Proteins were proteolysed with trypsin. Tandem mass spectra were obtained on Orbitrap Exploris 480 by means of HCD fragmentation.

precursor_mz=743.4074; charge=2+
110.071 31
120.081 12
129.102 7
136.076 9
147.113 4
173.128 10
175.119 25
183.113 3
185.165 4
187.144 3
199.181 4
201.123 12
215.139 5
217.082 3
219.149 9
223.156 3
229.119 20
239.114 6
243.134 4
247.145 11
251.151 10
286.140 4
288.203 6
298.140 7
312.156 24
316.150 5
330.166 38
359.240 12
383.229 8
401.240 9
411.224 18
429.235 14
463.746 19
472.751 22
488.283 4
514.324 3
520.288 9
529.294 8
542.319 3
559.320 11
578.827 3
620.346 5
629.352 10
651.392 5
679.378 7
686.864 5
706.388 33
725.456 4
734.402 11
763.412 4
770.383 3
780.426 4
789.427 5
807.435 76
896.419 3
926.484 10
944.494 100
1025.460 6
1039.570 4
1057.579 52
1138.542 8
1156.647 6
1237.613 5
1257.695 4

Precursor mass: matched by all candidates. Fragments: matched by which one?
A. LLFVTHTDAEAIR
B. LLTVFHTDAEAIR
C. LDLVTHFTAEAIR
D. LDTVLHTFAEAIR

D = LDTVLHTFAEAIR.

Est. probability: 99%
Marked peaks:
y1 175.119
y2 288.203
y3 359.240
y4 488.283
y5 559.320
y6 706.388
y7 807.435
y8 944.494
y8++ 472.751
y9 1057.579
y9++ 529.294
y10 1156.647
y10++ 578.827
y11 1257.695
y11++ 629.352
y12++ 686.864
b2 229.119
b3 330.166
b4 429.235
b5 542.319
b6 679.378
b7 780.426
y7-H2O 789.427
y8-H2O 926.484
y8-H2O++ 463.746
y9-H2O 1039.570
y9-H2O++ 520.288
y11-H2O++ 620.346
b3-H2O 312.156
b4-H2O 411.224
a2 201.123
a4 401.240
a5 514.324
precursor-H2O++ 734.402
internal DT 217.082
internal LH-CO 223.156
internal HT 239.114
internal LH 251.151
internal DTV-H2O 298.140
internal DTV 316.150
immonium H 110.071
immonium F 120.081